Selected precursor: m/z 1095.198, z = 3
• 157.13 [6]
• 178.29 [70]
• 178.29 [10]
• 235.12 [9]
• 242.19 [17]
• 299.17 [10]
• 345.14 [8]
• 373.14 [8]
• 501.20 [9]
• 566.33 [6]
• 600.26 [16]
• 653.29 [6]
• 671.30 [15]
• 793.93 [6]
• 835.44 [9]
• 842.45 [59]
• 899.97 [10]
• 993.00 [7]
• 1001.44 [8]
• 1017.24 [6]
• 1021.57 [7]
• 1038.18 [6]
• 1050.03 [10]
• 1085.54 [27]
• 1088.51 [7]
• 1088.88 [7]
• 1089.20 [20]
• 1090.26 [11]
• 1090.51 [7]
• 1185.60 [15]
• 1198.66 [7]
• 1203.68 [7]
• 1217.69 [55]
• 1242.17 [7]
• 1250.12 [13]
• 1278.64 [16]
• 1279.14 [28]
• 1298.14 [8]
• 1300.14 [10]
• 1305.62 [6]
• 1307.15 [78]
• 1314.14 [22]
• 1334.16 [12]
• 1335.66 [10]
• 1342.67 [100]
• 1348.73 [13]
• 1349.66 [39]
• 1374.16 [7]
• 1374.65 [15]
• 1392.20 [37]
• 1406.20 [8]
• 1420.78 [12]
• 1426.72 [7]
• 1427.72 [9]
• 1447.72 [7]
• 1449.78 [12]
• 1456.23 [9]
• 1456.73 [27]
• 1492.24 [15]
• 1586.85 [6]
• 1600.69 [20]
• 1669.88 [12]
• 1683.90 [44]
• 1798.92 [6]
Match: GDGE[+14.0157]QVAGGETVANWDPHTMPVITE[+14.0157]VSGFVR
ID confidence: possible
Close rivals: GD[+14.0157]GEQVAGGETVANWDPHTMPVITE[+14.0157]VSGFVR (unlikely)
The fragments leave the site open.
Source protein: DNA-directed RNA polymerase subunit beta' (rpoC, P0A8T8) | Species: Escherichia coli | Measured neutral mass: 3282.572 Da
Ion assignments (best match):
• 157.13 [6] [unknown]
• 178.29 [70] [unknown]
• 178.29 [10] [unknown]
• 235.12 [9] [int. PH]
• 242.19 [17] [unknown]
• 299.17 [10] [int. QVA]
• 345.14 [8] [a4]
• 373.14 [8] [b4]
• 501.20 [9] [b5]
• 566.33 [6] [unknown]
• 600.26 [16] [b6]
• 653.29 [6] [b7-H2O]
• 671.30 [15] [b7]
• 793.93 [6] [y14++]
• 835.44 [9] [unknown]
• 842.45 [59] [y15++]
• 899.97 [10] [y16++]
• 993.00 [7] [y17++]
• 1001.44 [8] [unknown]
• 1017.24 [6] [unknown]
• 1021.57 [7] [y9]
• 1038.18 [6] [unknown]
• 1050.03 [10] [y18++]
• 1085.54 [27] [y19++]
• 1088.51 [7] [unknown]
• 1088.88 [7] [unknown]
• 1089.20 [20] [precursor-H2O+++]
• 1090.26 [11] [unknown]
• 1090.51 [7] [unknown]
• 1185.60 [15] [y21++]
• 1198.66 [7] [unknown]
• 1203.68 [7] [unknown]
• 1217.69 [55] [y11]
• 1242.17 [7] [unknown]
• 1250.12 [13] [y22++]
• 1278.64 [16] [y23++]
• 1279.14 [28] [y23++ isotope]
• 1298.14 [8] [y24-H2O++]
• 1300.14 [10] [unknown]
• 1305.62 [6] [unknown]
• 1307.15 [78] [y24++]
• 1314.14 [22] [unknown]
• 1334.16 [12] [y25-NH3++]
• 1335.66 [10] [unknown]
• 1342.67 [100] [y25++]
• 1348.73 [13] [y12]
• 1349.66 [39] [unknown]
• 1374.16 [7] [unknown]
• 1374.65 [15] [unknown]
• 1392.20 [37] [y26++]
• 1406.20 [8] [unknown]
• 1420.78 [12] [unknown]
• 1426.72 [7] [unknown]
• 1427.72 [9] [unknown]
• 1447.72 [7] [y27-NH3++]
• 1449.78 [12] [y13]
• 1456.23 [9] [y27++]
• 1456.73 [27] [y27++ isotope]
• 1492.24 [15] [unknown]
• 1586.85 [6] [y14]
• 1600.69 [20] [b16]
• 1669.88 [12] [unknown]
• 1683.90 [44] [y15]
• 1798.92 [6] [y16]

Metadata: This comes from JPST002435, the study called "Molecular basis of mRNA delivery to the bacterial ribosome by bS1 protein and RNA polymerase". Sample source (organism): Escherichia coli. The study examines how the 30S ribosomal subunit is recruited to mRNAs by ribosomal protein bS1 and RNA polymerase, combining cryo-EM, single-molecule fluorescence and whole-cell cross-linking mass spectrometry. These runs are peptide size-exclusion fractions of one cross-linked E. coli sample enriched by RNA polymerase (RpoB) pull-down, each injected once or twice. The sample: fraction: peptide SEC fraction 6. The digest was prepared with trypsin. Spectra were acquired by HCD fragmentation; the instrument was Orbitrap Fusion Lumos.